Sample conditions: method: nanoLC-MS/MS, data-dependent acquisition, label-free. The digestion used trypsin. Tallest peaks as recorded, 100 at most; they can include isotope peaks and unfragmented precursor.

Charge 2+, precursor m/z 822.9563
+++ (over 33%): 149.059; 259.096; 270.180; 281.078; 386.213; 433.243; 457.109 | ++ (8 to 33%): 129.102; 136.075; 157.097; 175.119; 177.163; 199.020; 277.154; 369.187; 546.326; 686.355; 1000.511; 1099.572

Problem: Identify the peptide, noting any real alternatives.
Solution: (+43.01)-LIYLVSNLGSGVPNR [high]

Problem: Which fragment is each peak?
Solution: y1 at 175.12, y3 at 386.21, y7 at 686.36, y10 at 1000.51, y11 at 1099.57, b1 at 157.10, b2 at 270.18, b3 at 433.24, b4 at 546.33, y3-17 at 369.19, a1 at 129.10, internal IY at 277.15, imm. Y at 136.08